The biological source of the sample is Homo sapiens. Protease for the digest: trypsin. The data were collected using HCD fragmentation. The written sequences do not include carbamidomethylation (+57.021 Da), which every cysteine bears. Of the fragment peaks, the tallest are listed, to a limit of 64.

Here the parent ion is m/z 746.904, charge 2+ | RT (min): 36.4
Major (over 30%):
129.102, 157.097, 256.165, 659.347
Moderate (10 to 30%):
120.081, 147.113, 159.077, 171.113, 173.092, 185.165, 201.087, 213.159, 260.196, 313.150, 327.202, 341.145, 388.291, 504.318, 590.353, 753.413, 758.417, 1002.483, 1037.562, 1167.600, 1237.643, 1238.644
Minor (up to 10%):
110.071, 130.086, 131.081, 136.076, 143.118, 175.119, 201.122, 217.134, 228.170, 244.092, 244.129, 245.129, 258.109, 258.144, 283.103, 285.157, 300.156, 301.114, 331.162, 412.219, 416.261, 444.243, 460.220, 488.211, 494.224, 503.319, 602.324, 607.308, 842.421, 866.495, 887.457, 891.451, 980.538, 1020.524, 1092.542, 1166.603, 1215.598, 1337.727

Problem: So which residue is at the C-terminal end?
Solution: It is lysine (K).

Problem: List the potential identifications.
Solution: (carb)-LVAEGNLYSDKIK, probability 99%

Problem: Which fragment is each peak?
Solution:
129.10	a1
130.09	y1-17
136.08	Y immonium
143.12	VA-28 internal
147.11	y1
157.10	b1
171.11	VA internal
173.09	AE-28 internal
201.09	AE internal
228.17	a2
244.13	DK internal
256.17	b2
258.11	AEG internal
260.20	y2
283.10	EGN-18 internal
285.16	GNL internal
300.16	VAE internal
301.11	EGN internal
313.15	SDK-18 internal
327.20	b3
331.16	SDK internal
388.29	y3
444.24	SDKI internal
494.22	YSDK internal
503.32	y4
590.35	y5
753.41	y6
866.50	y7
980.54	y8
1037.56	y9
1166.60	y10
1167.60	y10+i
1215.60	b11-18
1237.64	y11
1238.64	y11+i

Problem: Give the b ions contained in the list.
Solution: b1, b2 and b3.

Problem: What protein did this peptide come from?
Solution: Spectrin beta chain, erythrocytic (SPTB, P11277), residues 1234 to 1246.